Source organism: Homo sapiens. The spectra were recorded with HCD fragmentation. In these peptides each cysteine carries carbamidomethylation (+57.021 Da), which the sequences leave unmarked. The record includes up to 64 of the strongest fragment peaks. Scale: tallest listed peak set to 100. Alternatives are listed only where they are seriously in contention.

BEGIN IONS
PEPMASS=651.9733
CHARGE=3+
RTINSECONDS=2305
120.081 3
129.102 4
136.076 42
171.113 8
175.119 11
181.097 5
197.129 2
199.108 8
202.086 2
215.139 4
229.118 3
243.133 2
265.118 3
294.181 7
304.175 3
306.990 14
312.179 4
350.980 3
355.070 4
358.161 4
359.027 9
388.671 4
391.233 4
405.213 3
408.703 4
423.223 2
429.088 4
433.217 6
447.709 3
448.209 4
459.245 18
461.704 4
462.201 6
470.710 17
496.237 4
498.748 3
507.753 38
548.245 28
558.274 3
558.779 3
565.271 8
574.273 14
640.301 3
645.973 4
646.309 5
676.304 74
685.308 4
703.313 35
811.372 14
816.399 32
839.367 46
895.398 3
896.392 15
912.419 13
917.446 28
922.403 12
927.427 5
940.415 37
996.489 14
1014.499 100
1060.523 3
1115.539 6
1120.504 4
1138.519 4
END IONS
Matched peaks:
1014.50,y8
676.30,b5
839.37,b6
136.08,immonium Y
507.75,y8 2+
940.42,b7
703.31,y5
816.40,y6
548.25,b4
917.45,y7
459.25,y3
470.71,b7 2+
811.37,a6
996.49,y8-H2O
574.27,y4
912.42,a7
922.40,b7-H2O
175.12,y1
199.11,internal TP
171.11,internal TP-CO
462.20,b7-NH3 2+
1115.54,y9
433.22,b3
181.10,internal TP-H2O
646.31,prec-H2O 3+ iso1
1138.52,b9
461.70,b7-H2O 2+
358.16,internal IED
215.14,internal TI
312.18,y2
408.70,y6 2+
1120.50,b9-H2O
685.31,y5-H2O
645.97,prec-H2O 3+
120.08,immonium F
265.12,internal YT
558.78,y9 2+ iso1
498.75,y8-H2O 2+
558.27,y9 2+
304.18,b2
197.13,internal TI-H2O
243.13,internal IE
Peptide call: RFEDQYTPTIEDFHR
Confidence: 0.99
Mods: none; Formula: C87H124N24O28; Precursor error: -1.9 ppm; Protein match: GTP-binding protein Rhes (RASD2, Q96D21); Position in protein: 43-57; Neutral mass: 1952.898 Da; Residues the ladder does not order: R1-F2